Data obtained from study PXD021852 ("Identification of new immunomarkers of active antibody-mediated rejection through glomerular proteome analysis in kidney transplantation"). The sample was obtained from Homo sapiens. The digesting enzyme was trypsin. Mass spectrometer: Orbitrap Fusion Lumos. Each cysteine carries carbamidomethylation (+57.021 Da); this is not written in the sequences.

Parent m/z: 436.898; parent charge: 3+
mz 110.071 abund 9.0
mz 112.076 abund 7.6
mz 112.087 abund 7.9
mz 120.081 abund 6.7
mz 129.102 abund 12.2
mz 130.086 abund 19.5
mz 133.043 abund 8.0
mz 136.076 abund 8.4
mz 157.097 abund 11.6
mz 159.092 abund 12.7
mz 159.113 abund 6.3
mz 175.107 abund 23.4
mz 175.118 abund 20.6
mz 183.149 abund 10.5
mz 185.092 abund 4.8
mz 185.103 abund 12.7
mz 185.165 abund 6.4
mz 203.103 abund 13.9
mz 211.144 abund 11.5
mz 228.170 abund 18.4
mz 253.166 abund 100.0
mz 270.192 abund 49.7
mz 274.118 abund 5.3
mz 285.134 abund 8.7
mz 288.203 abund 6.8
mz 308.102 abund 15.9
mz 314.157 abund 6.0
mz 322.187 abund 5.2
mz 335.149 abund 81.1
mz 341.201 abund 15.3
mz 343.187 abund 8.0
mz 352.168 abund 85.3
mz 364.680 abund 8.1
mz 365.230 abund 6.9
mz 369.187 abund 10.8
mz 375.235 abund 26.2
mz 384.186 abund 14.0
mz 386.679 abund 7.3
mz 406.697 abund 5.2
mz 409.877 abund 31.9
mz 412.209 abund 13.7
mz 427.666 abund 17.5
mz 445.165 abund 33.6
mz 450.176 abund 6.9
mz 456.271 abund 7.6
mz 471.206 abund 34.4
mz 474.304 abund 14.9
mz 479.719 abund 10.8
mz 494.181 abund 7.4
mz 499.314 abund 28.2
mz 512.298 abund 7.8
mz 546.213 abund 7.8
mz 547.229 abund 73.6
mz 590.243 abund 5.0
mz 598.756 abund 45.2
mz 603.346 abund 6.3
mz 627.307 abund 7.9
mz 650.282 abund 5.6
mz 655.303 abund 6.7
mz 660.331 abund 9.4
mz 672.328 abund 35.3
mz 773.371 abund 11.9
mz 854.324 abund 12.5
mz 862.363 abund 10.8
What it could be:
* KK(fo)YEEEVSLR: outside chance
* K(fo)KYEEEVSLR: outside chance
The site of the modification is ambiguous.
Labelled peaks under the best match:
mz 110.071 abund 9.0 ?
mz 112.076 abund 7.6 ?
mz 112.087 abund 7.9 imm(R-NH3)
mz 120.081 abund 6.7 ?
mz 129.102 abund 12.2 ?
mz 130.086 abund 19.5 ?
mz 133.043 abund 8.0 ?
mz 136.076 abund 8.4 imm(Y)
mz 157.097 abund 11.6 ?
mz 159.092 abund 12.7 ?
mz 159.113 abund 6.3 ?
mz 175.107 abund 23.4 ?
mz 175.118 abund 20.6 y1
mz 183.149 abund 10.5 ?
mz 185.092 abund 4.8 ?
mz 185.103 abund 12.7 ?
mz 185.165 abund 6.4 ?
mz 203.103 abund 13.9 ?
mz 211.144 abund 11.5 ?
mz 228.170 abund 18.4 ?
mz 253.166 abund 100.0 ?
mz 270.192 abund 49.7 y2-H2O
mz 274.118 abund 5.3 ?
mz 285.134 abund 8.7 ?
mz 288.203 abund 6.8 y2
mz 308.102 abund 15.9 ?
mz 314.157 abund 6.0 ?
mz 322.187 abund 5.2 ?
mz 335.149 abund 81.1 ?
mz 341.201 abund 15.3 ?
mz 343.187 abund 8.0 ?
mz 352.168 abund 85.3 ?
mz 364.680 abund 8.1 ?
mz 365.230 abund 6.9 ?
mz 369.187 abund 10.8 ?
mz 375.235 abund 26.2 y3
mz 384.186 abund 14.0 ?
mz 386.679 abund 7.3 ?
mz 406.697 abund 5.2 ?
mz 409.877 abund 31.9 ?
mz 412.209 abund 13.7 ?
mz 427.666 abund 17.5 ?
mz 445.165 abund 33.6 ?
mz 450.176 abund 6.9 ?
mz 456.271 abund 7.6 ?
mz 471.206 abund 34.4 ?
mz 474.304 abund 14.9 y4
mz 479.719 abund 10.8 ?
mz 494.181 abund 7.4 ?
mz 499.314 abund 28.2 ?
mz 512.298 abund 7.8 ?
mz 546.213 abund 7.8 ?
mz 547.229 abund 73.6 ?
mz 590.243 abund 5.0 ?
mz 598.756 abund 45.2 ?
mz 603.346 abund 6.3 y5
mz 627.307 abund 7.9 ?
mz 650.282 abund 5.6 ?
mz 655.303 abund 6.7 ?
mz 660.331 abund 9.4 ?
mz 672.328 abund 35.3 ?
mz 773.371 abund 11.9 ?
mz 854.324 abund 12.5 ?
mz 862.363 abund 10.8 ?